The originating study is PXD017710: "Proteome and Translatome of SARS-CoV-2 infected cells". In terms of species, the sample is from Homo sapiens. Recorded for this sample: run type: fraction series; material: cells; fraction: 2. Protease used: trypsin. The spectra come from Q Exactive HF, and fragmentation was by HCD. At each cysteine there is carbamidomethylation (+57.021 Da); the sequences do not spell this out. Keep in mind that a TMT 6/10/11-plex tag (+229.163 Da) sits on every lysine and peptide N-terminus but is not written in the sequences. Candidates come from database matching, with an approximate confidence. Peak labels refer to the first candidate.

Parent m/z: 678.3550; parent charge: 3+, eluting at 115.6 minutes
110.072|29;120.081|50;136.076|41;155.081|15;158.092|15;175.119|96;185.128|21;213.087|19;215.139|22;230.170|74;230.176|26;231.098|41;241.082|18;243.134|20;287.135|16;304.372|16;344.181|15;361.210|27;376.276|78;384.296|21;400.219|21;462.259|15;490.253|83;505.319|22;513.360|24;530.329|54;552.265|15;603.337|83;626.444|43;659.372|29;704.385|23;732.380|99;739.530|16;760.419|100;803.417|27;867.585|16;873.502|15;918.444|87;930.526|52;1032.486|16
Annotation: 175.119 y1 +R, 530.329 y4 +ILE, 659.372 y5 +E, 760.419 y6 +T, 873.502 y7 +I, 930.526 y8 +G, 361.210 b1 +M, 490.253 b2 +E, 603.337 b3 +L, 732.380 b4 +E, 803.417 b5 +A, 918.444 b6 +D, 1032.486 b7 +N, 158.092 y1-17, 287.135 y2-17, 400.219 y3-17, 462.259 a2, 704.385 a4, 213.087 int TE-18, 215.139 int IT, 231.098 int TE, 243.134 int EL, 344.181 int ITE, 230.170 cleaved tag
Candidate sequences:
1. MELEADNAGITEILER | 0.99
Modifications: only the fixed ones | Elemental formula: C83[13C]4H146N21[15N]O31S | Theoretical neutral mass: 2032.0350 Da | Intensity explained: 70% | Backbone bonds with an ion: 13 of 15 | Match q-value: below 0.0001 | Protein match: Inhibitor of growth protein 3 (ING3, Q9NXR8) | Position in protein: 106-121 | Organism: Homo sapiens | Measured neutral mass: 2032.043 Da